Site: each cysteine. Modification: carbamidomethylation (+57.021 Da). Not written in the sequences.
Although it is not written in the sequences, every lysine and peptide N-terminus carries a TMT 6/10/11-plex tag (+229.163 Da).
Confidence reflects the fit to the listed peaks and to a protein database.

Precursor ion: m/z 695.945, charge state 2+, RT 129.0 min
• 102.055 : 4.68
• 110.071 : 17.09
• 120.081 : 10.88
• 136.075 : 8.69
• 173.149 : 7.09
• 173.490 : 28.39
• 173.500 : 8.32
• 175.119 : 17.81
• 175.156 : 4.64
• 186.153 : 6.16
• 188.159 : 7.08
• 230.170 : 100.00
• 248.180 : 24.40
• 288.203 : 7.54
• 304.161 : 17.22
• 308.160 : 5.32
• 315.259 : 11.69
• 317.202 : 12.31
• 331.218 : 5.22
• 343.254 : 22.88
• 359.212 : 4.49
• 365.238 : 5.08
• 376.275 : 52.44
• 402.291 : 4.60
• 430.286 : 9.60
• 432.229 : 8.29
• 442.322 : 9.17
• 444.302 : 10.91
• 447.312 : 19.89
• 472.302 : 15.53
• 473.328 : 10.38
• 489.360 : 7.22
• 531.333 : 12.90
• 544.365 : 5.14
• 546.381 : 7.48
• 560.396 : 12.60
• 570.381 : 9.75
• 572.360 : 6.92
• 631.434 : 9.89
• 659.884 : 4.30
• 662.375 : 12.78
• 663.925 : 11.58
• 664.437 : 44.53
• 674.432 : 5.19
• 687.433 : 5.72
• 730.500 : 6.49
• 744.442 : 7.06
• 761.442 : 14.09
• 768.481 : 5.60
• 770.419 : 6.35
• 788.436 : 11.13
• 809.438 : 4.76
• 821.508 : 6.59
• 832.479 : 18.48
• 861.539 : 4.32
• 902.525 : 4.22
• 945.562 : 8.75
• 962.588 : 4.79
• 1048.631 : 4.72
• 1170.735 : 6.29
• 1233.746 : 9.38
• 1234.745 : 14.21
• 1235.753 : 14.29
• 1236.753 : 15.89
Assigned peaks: 120.081 immonium F | 230.170 intact tag | 315.259 a1 | 343.254 b1 | 376.275 y1 | 442.322 b2 | 489.360 y2 | 546.381 y3 | 570.381 b3 | 687.433 precursor-17^2+ | 821.508 y5 | 902.525 b6 | 1048.631 y7
Candidates:
1. LVQFQGLK - 99%
Modifications: only the fixed ones; Chemical formula: C60[13C]8H113N13[15N]2O15; Calculated monoisotopic mass: 1389.8750 Da; Bonds covered: 6 of 7; Protein match: Legumain (LGMN, A0A0B8RSP0); Residues: 280-287; Taxon: Sus scrofa; Measured neutral mass: 1389.875 Da
Likely also present: SLTMVALAK, 2+, precursor 696.44. Ions: 430.286 b2 | 447.312 y2 | 531.333 b3 | 560.396 y3 | 631.434 y4 | 662.375 b4 | 730.500 y5 | 761.442 b5 | 832.479 b6 | 861.539 y6 | 945.562 b7 | 962.588 y7

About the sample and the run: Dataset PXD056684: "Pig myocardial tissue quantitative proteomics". Taxonomy: Sus scrofa domesticus. Experimental condition: strain: Large White; material: myocardial tissue. Enzyme used for proteolysis: trypsin. Fragmentation: HCD; instrument: Orbitrap Fusion.